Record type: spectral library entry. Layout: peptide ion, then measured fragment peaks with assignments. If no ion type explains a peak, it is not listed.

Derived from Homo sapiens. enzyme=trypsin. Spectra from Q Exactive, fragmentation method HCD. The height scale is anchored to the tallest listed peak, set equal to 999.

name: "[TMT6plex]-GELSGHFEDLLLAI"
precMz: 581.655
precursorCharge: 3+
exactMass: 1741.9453
ions:
- {mz: 120.0810, intensity: 92, ion: "immonium F"}
- {mz: 132.1020, intensity: 114, ion: "y1"}
- {mz: 185.1283, intensity: 25, ion: "y2-H2O"}
- {mz: 203.1392, intensity: 76, ion: "y2"}
- {mz: 230.1700, intensity: 42, ion: "intact tag"}
- {mz: 249.1228, intensity: 26, ion: "internal FE-CO"}
- {mz: 277.1177, intensity: 21, ion: "internal FE"}
- {mz: 392.1450, intensity: 41, ion: "internal FED"}
- {mz: 405.7186, intensity: 315, ion: "b6++"}
- {mz: 416.2343, intensity: 27, ion: "b2"}
- {mz: 479.2533, intensity: 98, ion: "b7++"}
- {mz: 529.2040, intensity: 17, ion: "internal HFED"}
- {mz: 529.3186, intensity: 25, ion: "b3"}
- {mz: 543.7745, intensity: 146, ion: "b8++"}
- {mz: 592.2829, intensity: 67, ion: "b9-H2O++"}
- {mz: 601.2877, intensity: 999, ion: "b9++"}
- {mz: 616.3498, intensity: 37, ion: "b4"}
- {mz: 657.8298, intensity: 90, ion: "b10++"}
- {mz: 673.3715, intensity: 162, ion: "b5"}
- {mz: 714.3735, intensity: 16, ion: "b11++"}
- {mz: 782.4347, intensity: 22, ion: "a6"}
- {mz: 810.4316, intensity: 87, ion: "b6"}
Conf.: 0.99

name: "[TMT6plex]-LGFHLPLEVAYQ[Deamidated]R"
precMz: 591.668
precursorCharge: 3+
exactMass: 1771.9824
ions:
- {mz: 120.0809, intensity: 46, ion: "immonium F"}
- {mz: 136.0755, intensity: 92, ion: "immonium Y"}
- {mz: 158.0918, intensity: 27, ion: "y1-NH3"}
- {mz: 175.1186, intensity: 197, ion: "y1"}
- {mz: 183.1489, intensity: 245, ion: "internal LP-CO"}
- {mz: 211.1441, intensity: 139, ion: "internal LP"}
- {mz: 230.1701, intensity: 274, ion: "intact tag"}
- {mz: 243.1330, intensity: 21, ion: "internal LE"}
- {mz: 287.1344, intensity: 45, ion: "y2-NH3"}
- {mz: 293.1130, intensity: 22, ion: "internal YQ[Deamidated]"}
- {mz: 340.1866, intensity: 166, ion: "internal PLE"}
- {mz: 342.7047, intensity: 153, ion: "b4++"}
- {mz: 343.2539, intensity: 89, ion: "b1"}
- {mz: 399.2484, intensity: 27, ion: "b5++"}
- {mz: 400.2748, intensity: 284, ion: "b2"}
- {mz: 439.2552, intensity: 47, ion: "internal PLEV"}
- {mz: 450.1985, intensity: 36, ion: "y3-NH3"}
- {mz: 467.2265, intensity: 24, ion: "y3"}
- {mz: 519.3481, intensity: 376, ion: "a3"}
- {mz: 538.2603, intensity: 102, ion: "y4"}
- {mz: 545.3002, intensity: 25, ion: "y9++"}
- {mz: 547.3438, intensity: 999, ion: "b3"}
- {mz: 637.3288, intensity: 201, ion: "y5"}
- {mz: 656.4077, intensity: 273, ion: "a4"}
- {mz: 684.4028, intensity: 319, ion: "b4"}
- {mz: 707.3544, intensity: 463, ion: "y12-NH3++"}
- {mz: 766.3718, intensity: 213, ion: "y6"}
- {mz: 879.4573, intensity: 154, ion: "y7"}
- {mz: 959.4856, intensity: 40, ion: "y8-NH3"}
- {mz: 976.5086, intensity: 511, ion: "y8"}
Conf.: 0.99

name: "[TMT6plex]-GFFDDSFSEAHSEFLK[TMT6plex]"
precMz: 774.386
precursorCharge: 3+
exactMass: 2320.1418
ions:
- {mz: 120.0808, intensity: 565, ion: "immonium F"}
- {mz: 181.1081, intensity: 96, ion: "internal AH-CO"}
- {mz: 199.0715, intensity: 40, ion: "internal SE-H2O"}
- {mz: 207.1129, intensity: 56, ion: "internal SF-CO"}
- {mz: 209.1032, intensity: 183, ion: "internal AH"}
- {mz: 217.0817, intensity: 146, ion: "internal SE"}
- {mz: 217.0967, intensity: 73, ion: "internal SF-H2O"}
- {mz: 225.0979, intensity: 167, ion: "internal HS"}
- {mz: 230.1698, intensity: 617, ion: "intact tag"}
- {mz: 235.1072, intensity: 41, ion: "internal SF"}
- {mz: 287.1912, intensity: 111, ion: "b1"}
- {mz: 296.1352, intensity: 51, ion: "internal AHS"}
- {mz: 354.1396, intensity: 49, ion: "internal HSE"}
- {mz: 364.1494, intensity: 50, ion: "internal FSE"}
- {mz: 376.2751, intensity: 829, ion: "y1"}
- {mz: 406.2644, intensity: 112, ion: "a2"}
- {mz: 434.2596, intensity: 218, ion: "b2"}
- {mz: 486.2788, intensity: 151, ion: "y6-H2O++"}
- {mz: 489.3591, intensity: 520, ion: "y2"}
- {mz: 495.2836, intensity: 139, ion: "y6++"}
- {mz: 553.3337, intensity: 55, ion: "a3"}
- {mz: 581.3286, intensity: 184, ion: "b3"}
- {mz: 636.4272, intensity: 520, ion: "y3"}
- {mz: 696.3544, intensity: 425, ion: "b4"}
- {mz: 735.3265, intensity: 68, ion: "b11++"}
- {mz: 747.4591, intensity: 71, ion: "y4-H2O"}
- {mz: 765.4700, intensity: 436, ion: "y4"}
- {mz: 769.8391, intensity: 75, ion: "b12-H2O++"}
- {mz: 778.8448, intensity: 65, ion: "b12++"}
- {mz: 811.3814, intensity: 874, ion: "b5"}
- {mz: 834.3645, intensity: 62, ion: "b13-H2O++"}
- {mz: 834.4913, intensity: 88, ion: "y5-H2O"}
- {mz: 852.5015, intensity: 999, ion: "y5"}
- {mz: 870.4213, intensity: 66, ion: "a6"}
- {mz: 880.4033, intensity: 276, ion: "b6-H2O"}
- {mz: 898.4131, intensity: 543, ion: "b6"}
- {mz: 989.5601, intensity: 219, ion: "y6"}
- {mz: 1017.4866, intensity: 187, ion: "a7"}
- {mz: 1027.4745, intensity: 58, ion: "b7-H2O"}
- {mz: 1045.4801, intensity: 277, ion: "b7"}
- {mz: 1060.5981, intensity: 89, ion: "y7"}
- {mz: 1104.5181, intensity: 67, ion: "a8"}
- {mz: 1114.5026, intensity: 223, ion: "b8-H2O"}
- {mz: 1132.5127, intensity: 212, ion: "b8"}
- {mz: 1233.5614, intensity: 145, ion: "a9"}
- {mz: 1243.5449, intensity: 127, ion: "b9-H2O"}
- {mz: 1261.5555, intensity: 480, ion: "b9"}
- {mz: 1276.6705, intensity: 43, ion: "y9"}
- {mz: 1304.5931, intensity: 61, ion: "a10"}
- {mz: 1314.5746, intensity: 50, ion: "b10-H2O"}
- {mz: 1332.5923, intensity: 420, ion: "b10"}
Conf.: 0.99